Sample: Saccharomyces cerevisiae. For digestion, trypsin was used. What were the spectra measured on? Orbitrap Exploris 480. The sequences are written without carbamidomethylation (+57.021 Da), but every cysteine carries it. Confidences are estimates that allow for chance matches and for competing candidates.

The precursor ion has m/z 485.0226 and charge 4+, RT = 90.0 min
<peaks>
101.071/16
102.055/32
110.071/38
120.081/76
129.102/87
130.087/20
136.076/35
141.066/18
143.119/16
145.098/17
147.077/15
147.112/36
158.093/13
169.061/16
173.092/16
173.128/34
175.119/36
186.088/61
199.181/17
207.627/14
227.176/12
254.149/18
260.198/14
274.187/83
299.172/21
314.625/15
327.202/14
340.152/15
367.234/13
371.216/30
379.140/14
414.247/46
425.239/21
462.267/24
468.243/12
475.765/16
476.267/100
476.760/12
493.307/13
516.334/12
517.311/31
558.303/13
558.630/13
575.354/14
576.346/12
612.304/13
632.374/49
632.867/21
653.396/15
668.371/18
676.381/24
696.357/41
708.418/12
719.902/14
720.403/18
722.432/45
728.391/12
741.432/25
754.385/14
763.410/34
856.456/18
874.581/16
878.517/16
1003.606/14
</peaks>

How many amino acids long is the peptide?
18 amino acid residues.

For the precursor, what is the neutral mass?
With 1.00728 as the proton mass, (m/z − 1.00728) × 4 = 1936.061 Da.

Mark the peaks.
  147.112 y1 +K
  260.198 y2 +L
  874.581 y8
  1003.606 y9 +E
  632.867 y11(2+) +NF
  676.381 y12(2+) +S
  719.902 y13(2+) +S
  763.410 y14(2+) +S
  186.088 b2 +AN
  299.172 b3 +L
  129.102 y1-18
  130.087 y1-17
  493.307 y9-18(2+)
  169.061 b2-17
  158.093 a2
  102.055 immonium E
  120.081 immonium F
  720.403 y13(2+) M+1

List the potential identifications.
1. ANLLSSSNFEATKKSVLK - 0.99

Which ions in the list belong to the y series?
y1, y2, y8, y9, y11, y12, y13 and y14.

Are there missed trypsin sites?
Missed sites: 2, after K13 and K14.

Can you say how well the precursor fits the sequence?
Calculation gives m/z 485.0230, hence an error of -0.8 ppm.